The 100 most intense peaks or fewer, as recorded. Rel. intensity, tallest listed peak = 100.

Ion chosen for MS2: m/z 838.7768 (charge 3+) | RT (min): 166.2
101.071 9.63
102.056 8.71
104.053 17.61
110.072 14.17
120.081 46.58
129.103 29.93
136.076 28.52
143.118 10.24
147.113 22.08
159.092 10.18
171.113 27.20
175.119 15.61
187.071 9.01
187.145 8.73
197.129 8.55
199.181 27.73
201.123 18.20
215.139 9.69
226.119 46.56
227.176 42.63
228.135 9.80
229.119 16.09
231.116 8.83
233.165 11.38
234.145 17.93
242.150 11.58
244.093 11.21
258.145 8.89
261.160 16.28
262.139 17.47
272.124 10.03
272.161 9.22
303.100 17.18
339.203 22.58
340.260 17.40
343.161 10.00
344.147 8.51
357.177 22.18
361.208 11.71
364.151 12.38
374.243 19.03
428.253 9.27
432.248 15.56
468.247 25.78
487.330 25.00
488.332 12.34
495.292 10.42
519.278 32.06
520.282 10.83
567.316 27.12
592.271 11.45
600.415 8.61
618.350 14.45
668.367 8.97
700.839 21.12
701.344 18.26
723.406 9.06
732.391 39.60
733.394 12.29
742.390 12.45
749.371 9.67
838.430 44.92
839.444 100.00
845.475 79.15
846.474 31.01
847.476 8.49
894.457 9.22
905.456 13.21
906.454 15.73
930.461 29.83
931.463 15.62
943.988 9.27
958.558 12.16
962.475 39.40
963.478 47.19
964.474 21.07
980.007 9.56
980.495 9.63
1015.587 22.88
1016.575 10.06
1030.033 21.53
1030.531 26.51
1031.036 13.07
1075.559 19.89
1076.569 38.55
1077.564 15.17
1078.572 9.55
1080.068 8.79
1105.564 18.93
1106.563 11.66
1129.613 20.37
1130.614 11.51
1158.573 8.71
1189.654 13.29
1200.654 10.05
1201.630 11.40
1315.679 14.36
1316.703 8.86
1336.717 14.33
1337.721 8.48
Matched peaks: none made
Peptide: none found
Neutral mass: 2513.309 Da

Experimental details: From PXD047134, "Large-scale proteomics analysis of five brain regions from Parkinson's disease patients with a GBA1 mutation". The sample under study is from Homo sapiens. Tissue lysed in 5% SDS, S-Trap digestion with trypsin, nanoUPLC C18 (T3 HSS) 150 min gradient, Q Exactive HFX, data-dependent acquisition Top20. Experimental condition: material: brain tissue; clinical group: idiopathic Parkinson's disease. The peptides result from digestion with trypsin. Fragmentation | HCD.